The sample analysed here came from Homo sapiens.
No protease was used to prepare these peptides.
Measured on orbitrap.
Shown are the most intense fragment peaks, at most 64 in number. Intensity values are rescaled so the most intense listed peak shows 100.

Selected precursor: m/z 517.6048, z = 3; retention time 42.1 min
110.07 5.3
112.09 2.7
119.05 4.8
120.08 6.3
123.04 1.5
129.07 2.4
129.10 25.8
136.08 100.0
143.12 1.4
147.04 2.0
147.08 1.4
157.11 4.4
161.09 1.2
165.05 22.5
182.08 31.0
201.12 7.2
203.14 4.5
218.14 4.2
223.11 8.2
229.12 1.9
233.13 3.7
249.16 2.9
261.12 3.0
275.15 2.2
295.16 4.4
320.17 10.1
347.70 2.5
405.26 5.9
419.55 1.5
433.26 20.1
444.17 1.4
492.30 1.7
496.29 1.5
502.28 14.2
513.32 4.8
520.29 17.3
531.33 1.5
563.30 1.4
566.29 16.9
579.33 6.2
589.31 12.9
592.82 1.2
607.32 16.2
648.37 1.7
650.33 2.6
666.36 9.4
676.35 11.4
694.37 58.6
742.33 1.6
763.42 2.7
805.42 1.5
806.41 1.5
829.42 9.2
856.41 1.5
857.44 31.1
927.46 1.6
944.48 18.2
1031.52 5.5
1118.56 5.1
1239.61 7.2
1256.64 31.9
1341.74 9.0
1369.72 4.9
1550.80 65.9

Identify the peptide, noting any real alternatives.
RYISSSYKRDLY 0.99

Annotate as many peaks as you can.
mz,ion
112.09,immonium R-NH3
136.08,immonium Y
182.08,y1
201.12,IS internal
229.12,DL internal
295.16,y2
320.17,b2
347.70,y5^2
405.26,a3
433.26,b3
492.30,a4
502.28,b4-H2O
513.32,KRDL internal
520.29,b4
566.29,y4
579.33,a5
589.31,b5-H2O
607.32,b5
676.35,b11-H2O^2
927.46,y7-NH3
944.48,y7
1031.52,y8
1118.56,y9
1239.61,b10-NH3
1256.64,b10
1341.74,a11
1369.72,b11
1550.80,parent

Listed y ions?
y1, y2, y4, y5, y7, y8 and y9.

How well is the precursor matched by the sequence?
Calculation gives m/z 517.6036, hence an error of +2.4 ppm.

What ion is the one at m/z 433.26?
The peak at m/z 433.26 comes from b3, that is, the first 3 residues (RYI), charge 1+.

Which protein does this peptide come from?
ATP-dependent RNA helicase DDX54 (DDX54, Q8TDD1), residues 757 to 768.